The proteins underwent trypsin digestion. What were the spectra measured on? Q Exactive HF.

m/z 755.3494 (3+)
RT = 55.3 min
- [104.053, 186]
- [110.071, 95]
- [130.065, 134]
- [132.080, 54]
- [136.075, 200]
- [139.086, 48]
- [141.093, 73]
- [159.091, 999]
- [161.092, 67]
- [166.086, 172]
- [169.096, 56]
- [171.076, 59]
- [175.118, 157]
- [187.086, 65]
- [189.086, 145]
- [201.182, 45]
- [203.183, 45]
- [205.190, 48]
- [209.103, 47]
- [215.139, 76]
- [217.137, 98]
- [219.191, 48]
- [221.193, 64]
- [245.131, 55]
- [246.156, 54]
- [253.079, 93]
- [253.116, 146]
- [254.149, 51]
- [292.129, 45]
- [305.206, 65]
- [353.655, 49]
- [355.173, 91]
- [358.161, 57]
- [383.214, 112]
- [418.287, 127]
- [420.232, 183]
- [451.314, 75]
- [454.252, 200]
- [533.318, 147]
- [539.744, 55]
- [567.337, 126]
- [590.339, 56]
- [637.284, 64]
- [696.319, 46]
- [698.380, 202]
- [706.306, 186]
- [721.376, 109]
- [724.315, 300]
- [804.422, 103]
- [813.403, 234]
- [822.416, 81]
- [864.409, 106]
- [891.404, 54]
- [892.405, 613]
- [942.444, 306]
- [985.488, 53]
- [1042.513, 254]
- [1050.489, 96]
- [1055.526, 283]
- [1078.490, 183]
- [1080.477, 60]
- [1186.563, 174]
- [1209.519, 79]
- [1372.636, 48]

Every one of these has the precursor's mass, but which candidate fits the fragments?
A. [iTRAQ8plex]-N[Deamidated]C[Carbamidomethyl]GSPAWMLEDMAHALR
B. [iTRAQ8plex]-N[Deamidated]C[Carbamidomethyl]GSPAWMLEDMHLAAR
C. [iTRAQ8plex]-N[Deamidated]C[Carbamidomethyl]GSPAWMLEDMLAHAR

C = [iTRAQ8plex]-N[Deamidated]C[Carbamidomethyl]GSPAWMLEDMLAHAR.

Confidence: confident
Fragment assignments:
| m/z | ion |
|---|---|
| 175.118 | y1 |
| 246.156 | y2 |
| 383.214 | y3 |
| 454.252 | y4 |
| 567.337 | y5 |
| 698.380 | y6 |
| 813.403 | y7 |
| 942.444 | y8 |
| 1055.526 | y9 |
| 1186.563 | y10 |
| 1372.636 | y11 |
| 420.232 | b1 |
| 637.284 | b3 |
| 724.315 | b4 |
| 892.405 | b6 |
| 1078.490 | b7 |
| 1209.519 | b8 |
| 706.306 | b4-H2O |
| 1050.489 | a7 |
| 169.096 | int PA |
| 209.103 | int AH |
| 217.137 | int ML-CO |
| 245.131 | int ML |
| 355.173 | int PAW |
| 358.161 | int LED |
| 104.053 | Imm-M |
| 110.071 | Imm-H |
| 159.091 | Imm-W |